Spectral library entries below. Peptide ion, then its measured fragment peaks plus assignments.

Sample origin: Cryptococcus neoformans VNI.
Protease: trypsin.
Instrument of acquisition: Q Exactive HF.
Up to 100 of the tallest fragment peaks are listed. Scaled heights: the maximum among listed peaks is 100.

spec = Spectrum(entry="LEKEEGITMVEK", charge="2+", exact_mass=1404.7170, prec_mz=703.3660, peakList=[
    (54.000,5),
    (60.758,6),
    (65.878,5),
    (72.081,7,"imm. V"),
    (84.081,17,"imm. K-NH3"),
    (86.097,26,"imm. L/I"),
    (95.205,6),
    (97.510,7),
    (101.072,8),
    (122.710,5),
    (129.103,100,"y1-H2O"),
    (130.087,12,"y1-NH3"),
    (131.092,5),
    (136.076,9),
    (141.754,5),
    (147.113,30,"y1"),
    (151.520,6),
    (159.411,6),
    (173.374,5),
    (185.092,7),
    (215.139,22,"a2"),
    (225.124,6,"b2-H2O"),
    (235.727,6),
    (240.135,11),
    (242.151,6),
    (243.134,22,"b2"),
    (243.224,5),
    (249.160,16),
    (251.103,30),
    (258.145,12,"y2-H2O"),
    (260.197,8),
    (276.156,19,"y2"),
    (277.156,8),
    (279.098,39),
    (371.229,16,"b3"),
    (375.224,9,"y3"),
    (392.182,14),
    (405.215,7),
    (464.596,6),
    (500.273,14,"b4"),
    (553.648,7),
    (582.304,37,"y10++"),
    (607.312,13,"y5"),
    (620.820,7),
    (629.316,9,"b5"),
    (714.648,9),
    (777.417,12,"y7")
])
Confidence in the match: 0.99

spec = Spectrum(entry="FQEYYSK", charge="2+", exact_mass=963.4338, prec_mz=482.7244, peakList=[
    (53.734,3),
    (59.815,3),
    (68.954,3),
    (74.061,3),
    (79.816,3),
    (80.355,3),
    (86.097,60),
    (89.947,3),
    (97.395,3),
    (101.759,3),
    (120.081,100,"imm. F"),
    (129.103,5,"y1-H2O"),
    (132.812,3),
    (136.726,3),
    (147.113,6,"y1"),
    (165.103,27),
    (183.113,6),
    (193.339,3),
    (201.124,12),
    (213.466,32),
    (213.479,31),
    (229.119,35),
    (234.145,9,"y2"),
    (259.108,8,"b2-NH3"),
    (263.166,3),
    (276.135,14,"b2"),
    (290.807,3),
    (304.058,7),
    (317.046,3),
    (358.772,3),
    (368.434,4),
    (394.944,3),
    (397.205,6,"y3"),
    (407.321,4),
    (409.328,4),
    (475.290,5),
    (498.927,4),
    (560.273,9,"y4"),
    (576.336,10),
    (663.371,7),
    (689.315,16,"y5"),
    (734.405,13),
    (800.343,7,"y6-NH3"),
    (849.432,4),
    (913.314,4)
])
Confidence in the match: 0.99

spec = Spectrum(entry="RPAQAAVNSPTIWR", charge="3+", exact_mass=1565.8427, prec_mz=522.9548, peakList=[
    (56.050,1),
    (60.045,2,"imm. S"),
    (70.066,5,"imm. P"),
    (72.081,18,"imm. V"),
    (74.061,2,"imm. T"),
    (84.045,2,"imm. Q-NH3"),
    (86.097,3,"imm. L/I"),
    (87.056,3,"imm. N"),
    (101.071,1,"imm. Q"),
    (102.055,2),
    (104.053,2),
    (110.072,6),
    (120.081,100),
    (129.102,1),
    (159.092,2,"imm. W"),
    (175.119,6,"y1"),
    (176.107,33),
    (186.091,2),
    (187.071,2),
    (202.082,3),
    (203.103,3),
    (203.118,3),
    (205.097,2),
    (213.087,2),
    (213.401,7),
    (214.119,2),
    (221.128,48),
    (231.097,4),
    (231.113,15),
    (237.134,1,"b2-NH3"),
    (249.123,21),
    (262.651,1,"b5++"),
    (288.119,2),
    (291.116,1),
    (298.169,4,"b6++"),
    (316.129,1),
    (326.183,1),
    (334.139,6),
    (336.138,3),
    (336.695,3,"y5++"),
    (343.209,9),
    (360.155,4),
    (361.199,1,"y2"),
    (367.687,1),
    (371.172,2),
    (371.206,1,"y6-H2O++"),
    (376.693,7),
    (380.211,1,"y6++"),
    (389.183,1),
    (417.177,1),
    (426.228,2),
    (447.169,1),
    (448.241,2,"b9++"),
    (453.257,2,"b4"),
    (465.180,2),
    (491.747,3),
    (492.250,3),
    (528.289,6),
    (548.218,1),
    (564.249,1),
    (565.283,2),
    (565.784,3),
    (567.336,1,"a6"),
    (572.266,1),
    (575.330,3,"y4"),
    (585.288,1),
    (593.792,8),
    (594.293,9),
    (595.332,11,"b6"),
    (615.320,13),
    (649.310,4),
    (649.811,4),
    (658.313,9),
    (658.815,12),
    (672.381,9,"y5"),
    (694.400,4,"b7"),
    (700.332,1),
    (701.305,1),
    (708.837,4),
    (709.338,6),
    (752.379,10),
    (759.412,1,"y6"),
    (851.451,1),
    (852.449,1)
])
Confidence in the match: 0.99